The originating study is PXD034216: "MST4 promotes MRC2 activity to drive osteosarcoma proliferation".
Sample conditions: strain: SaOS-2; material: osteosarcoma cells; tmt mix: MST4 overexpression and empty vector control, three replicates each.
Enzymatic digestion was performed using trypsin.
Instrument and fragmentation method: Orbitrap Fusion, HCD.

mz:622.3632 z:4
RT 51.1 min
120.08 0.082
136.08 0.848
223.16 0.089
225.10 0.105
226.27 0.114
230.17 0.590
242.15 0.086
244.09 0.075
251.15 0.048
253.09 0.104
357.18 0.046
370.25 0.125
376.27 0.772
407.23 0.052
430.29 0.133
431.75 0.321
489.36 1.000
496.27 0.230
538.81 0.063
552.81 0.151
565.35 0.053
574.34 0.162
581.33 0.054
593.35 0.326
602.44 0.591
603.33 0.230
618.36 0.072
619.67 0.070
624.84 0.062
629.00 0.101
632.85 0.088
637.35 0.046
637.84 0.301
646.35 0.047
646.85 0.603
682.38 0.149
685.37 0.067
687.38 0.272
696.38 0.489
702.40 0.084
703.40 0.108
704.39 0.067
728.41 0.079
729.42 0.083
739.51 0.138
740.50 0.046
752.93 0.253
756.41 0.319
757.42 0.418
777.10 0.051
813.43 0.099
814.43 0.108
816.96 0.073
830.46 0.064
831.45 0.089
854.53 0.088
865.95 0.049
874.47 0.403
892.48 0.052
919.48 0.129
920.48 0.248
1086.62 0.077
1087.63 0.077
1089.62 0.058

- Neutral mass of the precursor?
  Neutral mass = 4 × (m/z − 1.00728) = 2485.424 Da.

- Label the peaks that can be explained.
  y1 at 376.27 | y2 at 489.36 | y3 at 602.44 | y4 at 739.51 | y4²⁺ at 370.25 | y5 at 854.53 | b3²⁺ at 431.75 | b4²⁺ at 496.27 | b5²⁺ at 552.81 | b6²⁺ at 603.33 | b7²⁺ at 646.85 | b8²⁺ at 696.38 | b9²⁺ at 752.93 | b10²⁺ at 816.96 | b11²⁺ at 874.47 | b12³⁺ at 629.00 | b14³⁺ at 704.39 | b7-H2O²⁺ at 637.84 | b8-H2O²⁺ at 687.38 | b11-NH3²⁺ at 865.95 | int(HL-CO) at 223.16 | int(DH-CO) at 225.10 | int(LQ) at 242.15 | int(QD) at 244.09 | int(HL) at 251.15 | int(DH) at 253.09 | int(LQD) at 357.18 | whole tag at 230.17

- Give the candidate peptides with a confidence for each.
  1. (+229.16)-C(+57.02)K(+229.16)DEITSVLQDHLIK(+229.16) - firm, 99%

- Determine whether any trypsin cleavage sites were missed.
  1 found, after K2.

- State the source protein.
  E3 ubiquitin-protein ligase listerin (LTN1, O94822), residues 186 to 200.

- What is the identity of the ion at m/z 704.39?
  That's b14³⁺ at m/z 704.39, in other words the first 14 residues (CKDEITSVLQDHLI), charge 3+.